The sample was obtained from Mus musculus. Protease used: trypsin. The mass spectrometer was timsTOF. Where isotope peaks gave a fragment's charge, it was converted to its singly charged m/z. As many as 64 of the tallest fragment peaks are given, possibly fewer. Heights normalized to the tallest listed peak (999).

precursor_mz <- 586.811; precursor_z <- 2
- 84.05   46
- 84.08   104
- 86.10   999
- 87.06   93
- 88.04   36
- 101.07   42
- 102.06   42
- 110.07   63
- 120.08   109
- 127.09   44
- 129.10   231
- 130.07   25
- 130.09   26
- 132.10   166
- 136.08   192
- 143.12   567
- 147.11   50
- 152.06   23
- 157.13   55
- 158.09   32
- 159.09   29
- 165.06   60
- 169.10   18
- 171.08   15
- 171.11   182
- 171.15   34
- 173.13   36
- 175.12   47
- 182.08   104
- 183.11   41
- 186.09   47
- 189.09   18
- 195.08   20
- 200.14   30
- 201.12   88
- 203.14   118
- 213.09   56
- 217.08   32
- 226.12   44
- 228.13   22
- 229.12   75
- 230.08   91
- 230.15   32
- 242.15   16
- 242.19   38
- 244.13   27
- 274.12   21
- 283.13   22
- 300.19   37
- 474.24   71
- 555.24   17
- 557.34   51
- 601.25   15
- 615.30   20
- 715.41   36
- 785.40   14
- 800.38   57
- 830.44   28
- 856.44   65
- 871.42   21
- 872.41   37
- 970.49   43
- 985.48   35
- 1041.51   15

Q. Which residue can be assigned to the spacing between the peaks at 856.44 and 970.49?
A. Gap 114.05: asparagine (N), residue mass 114.04.

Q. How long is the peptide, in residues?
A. Its length is 11 residues.

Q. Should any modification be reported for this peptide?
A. None to report.

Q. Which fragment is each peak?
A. imm(E-H2O) at 84.05; imm(K-NH3) at 84.08; imm(L/I) at 86.10; imm(N) at 87.06; imm(D) at 88.04; imm(E) at 102.06; y1 at 132.10; a2 at 143.12; AN-CO internal at 158.09; b2 at 171.11; AN internal at 186.09; LD-CO internal at 201.12; y2 at 203.14; LD internal at 229.12; DK internal at 244.13; b7 at 785.40; b8 at 856.44; y8-H2O at 871.42; y8-NH3 at 872.41; b9 at 970.49; y9-NH3 at 985.48

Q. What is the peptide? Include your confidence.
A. {"GILDKEEANAI": "99%"}

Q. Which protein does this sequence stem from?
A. Secretogranin-3 (Scg3, P47867), residues 454 to 464.

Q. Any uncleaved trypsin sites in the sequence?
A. Missed after K5; count 1.

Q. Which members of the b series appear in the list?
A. b2, b7, b8 and b9.

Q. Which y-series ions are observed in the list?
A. y1 and y2.